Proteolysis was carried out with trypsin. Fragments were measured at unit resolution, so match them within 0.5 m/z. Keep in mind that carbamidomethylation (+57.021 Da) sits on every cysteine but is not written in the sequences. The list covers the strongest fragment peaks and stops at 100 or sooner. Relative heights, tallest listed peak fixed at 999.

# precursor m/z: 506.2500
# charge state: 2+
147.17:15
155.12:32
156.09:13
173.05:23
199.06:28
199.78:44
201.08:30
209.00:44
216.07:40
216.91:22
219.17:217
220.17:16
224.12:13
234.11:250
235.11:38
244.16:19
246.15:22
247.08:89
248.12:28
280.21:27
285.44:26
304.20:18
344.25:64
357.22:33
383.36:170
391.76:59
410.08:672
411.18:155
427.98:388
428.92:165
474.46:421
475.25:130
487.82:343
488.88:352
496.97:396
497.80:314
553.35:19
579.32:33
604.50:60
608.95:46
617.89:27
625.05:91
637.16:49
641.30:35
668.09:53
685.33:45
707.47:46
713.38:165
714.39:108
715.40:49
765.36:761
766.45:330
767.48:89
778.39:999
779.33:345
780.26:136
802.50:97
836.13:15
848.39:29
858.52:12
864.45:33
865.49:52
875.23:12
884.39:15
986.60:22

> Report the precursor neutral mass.
From (m/z − 1.00728) × 2 we get 1010.485 Da.

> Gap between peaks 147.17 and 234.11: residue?
The gap amounts to 86.94; the matching residue is serine (S) at residue mass 87.03.

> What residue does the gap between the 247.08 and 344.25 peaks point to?
Difference 97.17, in line with proline (P) (residue mass 97.05).

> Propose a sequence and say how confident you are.
- M[Oxidation]VPYRDSK | 98%

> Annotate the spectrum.
b6 at 778.39, y6 at 765.36, parent-H2O(2+) at 496.97, b6+i at 779.33, y6+i at 766.45, y2 at 234.11, a2 at 219.17, y6(2+) at 383.36, b2 at 247.08, b3 at 344.25, b7 at 865.49, y2-H2O at 216.07, y7 at 864.45, b7-NH3 at 848.39, y1 at 147.17

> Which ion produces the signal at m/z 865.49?
mz=865.49; ion=b7; description=the first 7 residues (MVPYRDS), charge 1+

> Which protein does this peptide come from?
Kinesin-like protein KIF23 (KIF23, Q02241), residues 385 to 392.

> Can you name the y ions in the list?
y1, y2, y6 and y7.